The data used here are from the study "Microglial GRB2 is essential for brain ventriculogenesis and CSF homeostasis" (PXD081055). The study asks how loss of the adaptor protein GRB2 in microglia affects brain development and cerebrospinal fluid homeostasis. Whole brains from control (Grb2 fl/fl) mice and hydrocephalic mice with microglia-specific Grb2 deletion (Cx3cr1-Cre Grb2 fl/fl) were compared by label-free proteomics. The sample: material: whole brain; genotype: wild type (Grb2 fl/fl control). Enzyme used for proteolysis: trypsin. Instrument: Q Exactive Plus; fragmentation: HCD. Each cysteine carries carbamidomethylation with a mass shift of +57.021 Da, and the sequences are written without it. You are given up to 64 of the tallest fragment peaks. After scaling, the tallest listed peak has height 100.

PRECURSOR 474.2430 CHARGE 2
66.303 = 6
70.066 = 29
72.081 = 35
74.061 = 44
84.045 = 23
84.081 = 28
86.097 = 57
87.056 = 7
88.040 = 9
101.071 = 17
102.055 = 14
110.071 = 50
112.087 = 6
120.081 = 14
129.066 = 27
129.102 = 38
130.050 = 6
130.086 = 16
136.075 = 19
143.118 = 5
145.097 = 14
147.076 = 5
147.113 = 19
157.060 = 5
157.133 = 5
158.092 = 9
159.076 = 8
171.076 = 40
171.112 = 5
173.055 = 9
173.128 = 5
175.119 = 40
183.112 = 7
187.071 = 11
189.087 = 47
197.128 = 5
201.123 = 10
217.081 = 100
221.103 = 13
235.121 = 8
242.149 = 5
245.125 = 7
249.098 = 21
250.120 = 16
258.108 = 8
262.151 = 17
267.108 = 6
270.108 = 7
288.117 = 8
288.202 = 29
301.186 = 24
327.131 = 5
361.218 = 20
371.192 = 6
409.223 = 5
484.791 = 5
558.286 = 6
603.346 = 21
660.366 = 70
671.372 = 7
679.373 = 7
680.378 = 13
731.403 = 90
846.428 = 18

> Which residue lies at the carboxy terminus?
Arginine, R.

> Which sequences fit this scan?
TDAGELVSR
Est. probability: 0.99
Alternative assignments: none found

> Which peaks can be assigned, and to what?
- 217.081: b(2)
- 731.403: y(7)
- 660.366: y(6)
- 86.097: imm L/I
- 189.087: a(2)
- 74.061: a(1)
- 175.119: y(1)
- 72.081: imm V
- 129.066: internal AG
- 84.045: imm E-H2O
- 603.346: y(5)
- 361.218: y(3)
- 846.428: y(8)
- 101.071: internal AG-CO
- 262.151: y(2)
- 102.055: imm E
- 187.071: internal DA
- 88.040: imm D
- 158.092: y(1)-NH3
- 159.076: internal DA-CO
- 288.117: b(3)
- 258.108: internal AGE
- 245.125: y(2)-NH3
- 270.108: b(3)-H2O
- 371.192: internal AGEL
- 112.087: imm R-NH3
- 327.131: b(4)-H2O

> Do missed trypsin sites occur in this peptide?
No.

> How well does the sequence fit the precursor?
Against the calculated m/z of 474.2433, the error is -0.6 ppm.

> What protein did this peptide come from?
Calcium uptake protein 3, mitochondrial (Micu3, Q9CTY5), residues 293 to 301.